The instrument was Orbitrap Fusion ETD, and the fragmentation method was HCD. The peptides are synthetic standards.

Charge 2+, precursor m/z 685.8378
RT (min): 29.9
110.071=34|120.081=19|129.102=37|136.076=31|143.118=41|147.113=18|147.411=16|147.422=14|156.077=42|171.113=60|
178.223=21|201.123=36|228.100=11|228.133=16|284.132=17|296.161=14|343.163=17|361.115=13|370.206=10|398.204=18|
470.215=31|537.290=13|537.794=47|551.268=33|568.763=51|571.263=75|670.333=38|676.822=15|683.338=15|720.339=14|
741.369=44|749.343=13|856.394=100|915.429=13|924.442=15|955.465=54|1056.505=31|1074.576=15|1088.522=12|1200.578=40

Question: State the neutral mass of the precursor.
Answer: Computed: 1369.661 Da. Method: (m/z − 1.00728) × 2.

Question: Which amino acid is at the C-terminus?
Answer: The residue is histidine (H).

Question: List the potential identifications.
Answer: VAGSTVDAVTWQH (almost certain)

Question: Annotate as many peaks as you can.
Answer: y1 156.077; y2 284.132; y3 470.215; y4 571.263; y5 670.333; y6 741.369; y7 856.394; y8 955.465; y9 1056.505; y11 1200.578; b2 171.113; b3 228.133; b5-H2O 398.204; b8-H2O 683.338; a2 143.118; int(TV) 201.123; imm(H) 110.071

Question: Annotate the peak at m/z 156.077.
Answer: The signal at m/z 156.077 is annotated y1: the last residue (H), charge 1+.

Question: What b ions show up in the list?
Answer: b2 and b3.

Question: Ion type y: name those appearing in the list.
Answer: y1, y2, y3, y4, y5, y6, y7, y8, y9 and y11.